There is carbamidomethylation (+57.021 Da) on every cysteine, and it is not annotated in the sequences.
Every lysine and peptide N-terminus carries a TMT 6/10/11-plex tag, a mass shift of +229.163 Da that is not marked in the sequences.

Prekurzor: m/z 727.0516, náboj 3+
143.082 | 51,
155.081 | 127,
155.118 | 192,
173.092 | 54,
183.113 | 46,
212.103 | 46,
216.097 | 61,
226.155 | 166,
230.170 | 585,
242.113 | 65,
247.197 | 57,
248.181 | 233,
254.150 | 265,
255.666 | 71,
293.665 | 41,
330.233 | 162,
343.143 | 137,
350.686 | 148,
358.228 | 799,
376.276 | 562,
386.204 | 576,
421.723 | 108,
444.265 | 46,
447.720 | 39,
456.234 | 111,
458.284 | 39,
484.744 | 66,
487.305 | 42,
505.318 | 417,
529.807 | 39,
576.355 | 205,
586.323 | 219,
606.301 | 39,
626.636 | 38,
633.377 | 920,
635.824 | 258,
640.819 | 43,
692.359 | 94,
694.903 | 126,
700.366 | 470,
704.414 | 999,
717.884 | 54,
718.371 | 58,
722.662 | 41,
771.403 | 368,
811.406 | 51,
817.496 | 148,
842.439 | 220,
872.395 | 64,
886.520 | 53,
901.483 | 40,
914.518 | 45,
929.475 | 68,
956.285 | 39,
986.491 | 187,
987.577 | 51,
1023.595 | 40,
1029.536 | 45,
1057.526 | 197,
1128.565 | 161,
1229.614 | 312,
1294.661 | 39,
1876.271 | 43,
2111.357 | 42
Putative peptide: QPMNAASGAAM[+15.9949]SLAGAEK [high, 90%]
Calculated mass: 2178.1179 Da; Explained intensity: 64%
Ions assigned:
  143.082 int(AA)
  216.097 int(ASG)
  230.170 tag ion
  330.233 a1
  343.143 int(PMN)
  358.228 b1
  376.276 y1
  487.305 y2-H2O
  505.318 y2
  576.355 y3
  586.323 b3
  633.377 y4
  700.366 b4
  704.414 y5
  771.403 b5
  817.496 y6
  842.439 b6
  886.520 y7-H2O
  929.475 b7
  986.491 b8
  1029.536 a9
  1057.526 b9
  1128.565 b10

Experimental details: The sample was obtained from Homo sapiens. Sample conditions: material: lung tissue; clinical group: never-smoker lung adenocarcinoma without EGFR or ALK alteration; extract: tryptic peptides, high-pH reversed-phase fraction, global proteome; fraction: 23. Proteolysis was carried out with trypsin. MS instrument: Q Exactive | fragmentation: HCD.